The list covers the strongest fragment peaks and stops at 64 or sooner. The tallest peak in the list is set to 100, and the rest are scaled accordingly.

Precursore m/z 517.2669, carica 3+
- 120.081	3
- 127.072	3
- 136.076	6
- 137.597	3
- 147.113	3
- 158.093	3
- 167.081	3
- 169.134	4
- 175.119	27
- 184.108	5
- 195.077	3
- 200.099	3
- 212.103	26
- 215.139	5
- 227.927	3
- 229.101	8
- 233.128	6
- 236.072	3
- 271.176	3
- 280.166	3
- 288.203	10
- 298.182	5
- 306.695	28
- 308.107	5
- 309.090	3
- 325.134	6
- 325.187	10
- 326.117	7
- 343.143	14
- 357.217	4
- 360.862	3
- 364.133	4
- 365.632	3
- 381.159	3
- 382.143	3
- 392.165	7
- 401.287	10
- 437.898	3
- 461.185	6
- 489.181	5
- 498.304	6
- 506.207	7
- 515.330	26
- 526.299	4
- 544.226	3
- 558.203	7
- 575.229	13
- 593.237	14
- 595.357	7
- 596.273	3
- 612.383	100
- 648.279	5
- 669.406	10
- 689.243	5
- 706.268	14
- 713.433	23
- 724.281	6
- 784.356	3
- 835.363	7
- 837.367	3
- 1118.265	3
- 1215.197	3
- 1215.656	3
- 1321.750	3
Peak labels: 612.38: y5; 306.70: y5^2; 175.12: y1; 515.33: y4; 212.10: b2; 713.43: y6; 343.14: b3; 706.27: b6-18; 593.24: b5; 575.23: b5-18; 325.19: PNI internal; 401.29: y3; 288.20: y2; 229.10: PM internal; 392.17: PMY internal; 326.12: b3-17; 595.36: y5-17; 506.21: b4; 498.30: y4-17; 724.28: b6; 325.13: b3-18; 136.08: Y immonium; 184.11: a2; 489.18: b4-17; 215.14: IT internal; 298.18: y5-17^2; 364.13: MYS-18 internal; 357.22: y6^2; 195.08: b2-17; 837.37: b7; 271.18: y2-17; 158.09: y1-17; 382.14: MYS internal
Leading candidate: NPMYSMITPNILR - 99%
Mods: none
Chemical formula: C68H112N18O19S2
Bond coverage: 11 of 12
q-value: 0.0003
Precursor neutral mass: 1548.779 Da

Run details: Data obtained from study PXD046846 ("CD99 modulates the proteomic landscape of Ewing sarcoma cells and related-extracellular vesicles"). Species sampled: Homo sapiens. The sample: strain: TC-71; material: extracellular vesicles from cell culture medium; health: Ewing sarcoma; medium: IMDM with 10% vesicle-depleted fetal bovine serum; time: 24 h conditioning; extract: RIPA lysate, tryptic digest. Protein cleavage by trypsin. For these measurements the instrument was Q Exactive.